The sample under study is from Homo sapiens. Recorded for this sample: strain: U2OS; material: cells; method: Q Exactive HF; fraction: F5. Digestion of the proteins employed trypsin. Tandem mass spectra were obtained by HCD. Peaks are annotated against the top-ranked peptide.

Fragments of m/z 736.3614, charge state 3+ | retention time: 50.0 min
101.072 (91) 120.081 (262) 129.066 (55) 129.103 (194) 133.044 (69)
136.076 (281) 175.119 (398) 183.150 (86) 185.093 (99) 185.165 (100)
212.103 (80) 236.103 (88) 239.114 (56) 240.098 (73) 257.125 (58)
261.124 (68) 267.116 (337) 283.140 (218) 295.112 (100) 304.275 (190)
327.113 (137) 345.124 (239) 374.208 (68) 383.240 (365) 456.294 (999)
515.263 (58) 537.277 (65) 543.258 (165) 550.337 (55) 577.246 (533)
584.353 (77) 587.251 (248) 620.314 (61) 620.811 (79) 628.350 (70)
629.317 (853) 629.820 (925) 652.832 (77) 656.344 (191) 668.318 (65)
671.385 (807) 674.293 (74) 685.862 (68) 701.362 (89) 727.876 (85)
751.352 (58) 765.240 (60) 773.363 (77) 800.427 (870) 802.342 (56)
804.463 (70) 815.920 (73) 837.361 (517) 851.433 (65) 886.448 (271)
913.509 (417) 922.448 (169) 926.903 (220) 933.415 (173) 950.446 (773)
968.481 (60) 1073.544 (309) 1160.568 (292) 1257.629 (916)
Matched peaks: [(456.29, "y4"), (629.82, "y11 2+ isotope"), (1257.63, "y11"), (800.43, "y7"), (629.32, "y11 2+"), (671.39, "y6"), (950.45, "b8"), (577.25, "b5"), (837.36, "b7"), (913.51, "y8"), (175.12, "y1"), (267.12, "a2"), (1073.54, "y9"), (1160.57, "y10"), (136.08, "Y immonium"), (886.45, "b8-CH4SO"), (120.08, "F immonium"), (587.25, "internal-PSC[Carbamidomethyl]LE"), (345.12, "internal-PSC[Carbamidomethyl]"), (283.14, "internal-PNA"), (656.34, "internal-PNAPYL"), (933.42, "b8-NH3"), (922.45, "a8"), (543.26, "internal-PNAPY"), (327.11, "internal-PSC[Carbamidomethyl]-H2O"), (295.11, "b2"), (185.09, "internal-PS"), (101.07, "Q immonium"), (212.10, "internal-PN"), (620.81, "y11-H2O 2+ isotope"), (584.35, "y5"), (773.36, "b7-CH4SO"), (674.29, "b6"), (815.92, "y14 2+"), (133.04, "C(cam) immonium"), (374.21, "internal-PYL"), (261.12, "internal-PY"), (685.86, "y12 2+"), (537.28, "y9 2+"), (851.43, "y15 2+"), (620.31, "y11-H2O 2+")]
Best match: M[Oxidation]FPNAPYLPSC[Carbamidomethyl]LESQPAIR
Chance of being right: 99%
Modifications: oxidation on M1 and carbamidomethylation on C11 | Precursor mass error: +3.3 ppm | Intensity explained: 85% | Protein match: Wilms tumor protein (WT1, P19544) | Position in protein: 127-145 | Organism: Homo sapiens | Order taken from the database: M1-F2, P3-N4, P16-I18